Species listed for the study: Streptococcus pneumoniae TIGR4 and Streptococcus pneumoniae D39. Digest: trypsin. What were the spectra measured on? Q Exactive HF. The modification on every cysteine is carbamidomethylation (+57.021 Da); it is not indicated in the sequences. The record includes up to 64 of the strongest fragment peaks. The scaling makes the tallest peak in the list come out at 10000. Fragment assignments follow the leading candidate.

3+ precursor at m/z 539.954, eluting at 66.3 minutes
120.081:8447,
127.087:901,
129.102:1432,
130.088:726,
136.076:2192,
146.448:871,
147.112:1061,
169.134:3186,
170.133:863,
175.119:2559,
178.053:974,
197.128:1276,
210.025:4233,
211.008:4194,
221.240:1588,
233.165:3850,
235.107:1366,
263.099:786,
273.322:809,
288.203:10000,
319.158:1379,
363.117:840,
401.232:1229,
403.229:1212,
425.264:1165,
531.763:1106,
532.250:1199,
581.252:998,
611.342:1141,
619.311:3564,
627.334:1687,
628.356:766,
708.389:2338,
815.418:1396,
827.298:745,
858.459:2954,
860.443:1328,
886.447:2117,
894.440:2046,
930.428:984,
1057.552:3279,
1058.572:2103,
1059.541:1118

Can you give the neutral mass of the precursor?
1616.840 Da, which is the difference m/z − 1.00728 multiplied by 3.

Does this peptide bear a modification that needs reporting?
No, none to report.

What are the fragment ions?
175.119: y1 +R; 288.203: y2 +I; 403.229: y3 +D; 619.311: y5 +TD; 860.443: y8 +GAI; 401.232: b3 +LMR; 815.418: b7; 886.447: b8 +A; 858.459: a8; 136.076: immonium Y

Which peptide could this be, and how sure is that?
LMRPPYGAITDDIR (99%)

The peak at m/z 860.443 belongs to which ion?
The annotation at m/z 860.443 is y8, which stands for the last 8 residues (GAITDDIR), charge 1+.

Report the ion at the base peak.
m/z 288.203: y2, the last 2 residues (IR), charge 1+.